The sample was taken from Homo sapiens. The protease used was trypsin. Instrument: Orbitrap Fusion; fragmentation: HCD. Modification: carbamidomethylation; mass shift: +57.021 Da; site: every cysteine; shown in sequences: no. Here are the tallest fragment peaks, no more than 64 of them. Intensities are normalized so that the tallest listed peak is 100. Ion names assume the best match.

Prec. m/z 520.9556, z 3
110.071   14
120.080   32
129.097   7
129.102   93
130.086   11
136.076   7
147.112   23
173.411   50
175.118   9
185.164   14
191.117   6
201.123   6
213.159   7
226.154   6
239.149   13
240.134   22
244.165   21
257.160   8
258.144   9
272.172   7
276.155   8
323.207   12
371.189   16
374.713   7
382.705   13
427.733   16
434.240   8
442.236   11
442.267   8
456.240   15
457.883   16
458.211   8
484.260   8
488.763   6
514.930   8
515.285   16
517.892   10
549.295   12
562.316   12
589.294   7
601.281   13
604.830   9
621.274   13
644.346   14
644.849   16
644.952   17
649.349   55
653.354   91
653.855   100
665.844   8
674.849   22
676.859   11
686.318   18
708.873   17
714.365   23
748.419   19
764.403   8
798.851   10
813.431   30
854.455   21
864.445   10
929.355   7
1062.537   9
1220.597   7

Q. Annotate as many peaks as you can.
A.
147.112: y1 +K
562.316: y5
649.349: y6 +S
748.419: y7 +V
374.713: y7^2+
488.763: y9^2+ +EV
1220.597: y11 +ED
674.849: y12^2+ +K
213.159: b2 +LV
714.365: b6
813.431: b7 +V
129.102: y1-18
130.086: y1-17
201.123: y2-17
665.844: y12-18^2+
185.164: a2

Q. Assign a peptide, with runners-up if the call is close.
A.
* LVKEDEVVSSEKAK	0.99

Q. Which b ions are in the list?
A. b2, b6 and b7.

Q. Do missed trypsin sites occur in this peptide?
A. Missed cleavage count: 2; located after K3 and K12.